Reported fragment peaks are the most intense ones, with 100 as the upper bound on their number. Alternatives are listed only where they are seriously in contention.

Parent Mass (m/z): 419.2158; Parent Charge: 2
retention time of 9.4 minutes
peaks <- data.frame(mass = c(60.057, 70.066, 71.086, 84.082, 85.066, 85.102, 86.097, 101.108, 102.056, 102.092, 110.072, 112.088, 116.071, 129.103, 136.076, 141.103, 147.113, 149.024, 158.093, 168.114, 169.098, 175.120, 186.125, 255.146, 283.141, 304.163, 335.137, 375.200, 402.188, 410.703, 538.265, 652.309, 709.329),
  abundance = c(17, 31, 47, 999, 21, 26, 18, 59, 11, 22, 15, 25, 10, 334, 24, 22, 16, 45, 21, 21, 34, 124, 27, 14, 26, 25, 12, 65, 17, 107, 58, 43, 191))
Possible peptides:
1. KGNYAER, probability 0.99
PTMs: none | Chemical formula: C35H56N12O12 | Precursor error: +3.6 ppm | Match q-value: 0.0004 | Stretches of unproven order: none
Annotation: 84.082: imm K-NH3 | 709.329: y6 | 175.120: y1 | 410.703: p-NH3 2+ | 375.200: y3 | 101.108: a1 | 538.265: y4 | 652.309: y5 | 169.098: b2-NH3 | 186.125: b2 | 283.141: b3-NH3 | 304.163: y2 | 112.088: imm R-NH3 | 136.076: imm Y | 168.114: b2-H2O | 158.093: y1-NH3 | 335.137: int(GNY) | 102.056: imm E

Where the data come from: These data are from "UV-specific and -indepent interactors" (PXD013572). Sample: Homo sapiens. The sample: strain: U2OS Flp-In/T-REx; material: cells, chromatin-enriched fraction; treatment: UV-C irradiation; dose: 20 J/m2; time: 1 h after UV; medium: DMEM with 10% fetal bovine serum. Digestion protease: trypsin. Spectra were recorded on Q Exactive using HCD fragmentation.